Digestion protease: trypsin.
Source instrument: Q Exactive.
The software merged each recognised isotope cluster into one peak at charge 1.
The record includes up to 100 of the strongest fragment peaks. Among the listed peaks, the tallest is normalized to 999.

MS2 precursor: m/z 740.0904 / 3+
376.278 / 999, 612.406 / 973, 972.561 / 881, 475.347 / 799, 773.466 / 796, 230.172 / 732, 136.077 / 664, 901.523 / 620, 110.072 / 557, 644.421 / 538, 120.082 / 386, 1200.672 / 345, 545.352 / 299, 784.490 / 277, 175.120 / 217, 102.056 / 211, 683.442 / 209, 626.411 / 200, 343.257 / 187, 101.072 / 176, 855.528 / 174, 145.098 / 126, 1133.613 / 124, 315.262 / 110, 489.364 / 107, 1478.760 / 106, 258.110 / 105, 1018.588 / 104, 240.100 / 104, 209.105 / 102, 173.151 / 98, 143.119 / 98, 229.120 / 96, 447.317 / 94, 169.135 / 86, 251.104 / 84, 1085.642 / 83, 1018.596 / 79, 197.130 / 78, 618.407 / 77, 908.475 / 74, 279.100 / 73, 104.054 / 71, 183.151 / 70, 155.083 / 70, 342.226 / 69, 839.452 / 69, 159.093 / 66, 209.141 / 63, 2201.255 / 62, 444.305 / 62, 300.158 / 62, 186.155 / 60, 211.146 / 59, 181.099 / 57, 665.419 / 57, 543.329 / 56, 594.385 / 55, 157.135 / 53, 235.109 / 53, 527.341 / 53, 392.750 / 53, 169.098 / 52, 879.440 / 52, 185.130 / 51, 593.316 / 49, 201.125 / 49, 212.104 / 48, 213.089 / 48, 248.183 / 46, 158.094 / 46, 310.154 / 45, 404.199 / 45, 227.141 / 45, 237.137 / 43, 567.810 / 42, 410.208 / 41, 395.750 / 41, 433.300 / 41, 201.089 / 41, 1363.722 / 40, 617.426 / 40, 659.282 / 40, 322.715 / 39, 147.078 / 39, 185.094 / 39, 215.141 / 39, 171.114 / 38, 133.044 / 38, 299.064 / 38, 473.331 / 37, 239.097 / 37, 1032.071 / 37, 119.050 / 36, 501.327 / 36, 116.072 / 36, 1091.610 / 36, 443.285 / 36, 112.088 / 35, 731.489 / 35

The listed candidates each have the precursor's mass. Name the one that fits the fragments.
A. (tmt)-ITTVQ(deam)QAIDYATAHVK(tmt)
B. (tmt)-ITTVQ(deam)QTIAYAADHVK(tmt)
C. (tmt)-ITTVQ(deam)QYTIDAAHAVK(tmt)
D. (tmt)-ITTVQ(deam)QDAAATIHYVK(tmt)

Answer: A ((tmt)-ITTVQ(deam)QAIDYATAHVK(tmt)).

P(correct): 0.98
Explained peaks:
| m/z | ion |
|---|---|
| 101.072 | immonium Q |
| 110.072 | immonium H |
| 136.077 | immonium Y |
| 157.135 | internal AI-CO |
| 185.130 | internal AI |
| 201.125 | internal TV |
| 209.105 | internal AH |
| 209.141 | internal HV-CO |
| 229.120 | internal VQ(deam) |
| 230.172 | cleaved tag |
| 235.109 | internal YA |
| 237.137 | internal HV |
| 251.104 | internal DY-CO |
| 258.110 | internal Q(deam)Q |
| 279.100 | internal DY |
| 300.158 | internal AID |
| 310.154 | internal TAH |
| 315.262 | a1 |
| 342.226 | y4++ |
| 343.257 | b1 |
| 376.278 | y1 |
| 392.750 | y5++ |
| 444.305 | b2 |
| 475.347 | y2 |
| 527.341 | b3-H2O |
| 545.352 | b3 |
| 612.406 | y3 |
| 626.411 | b4-H2O |
| 644.421 | b4 |
| 683.442 | y4 |
| 773.466 | b5 |
| 784.490 | y5 |
| 855.528 | y6 |
| 901.523 | b6 |
| 972.561 | b7 |
| 1018.588 | y7 |
| 1085.642 | b8 |
| 1133.613 | y8 |
| 1200.672 | b9 |
| 1363.722 | b10 |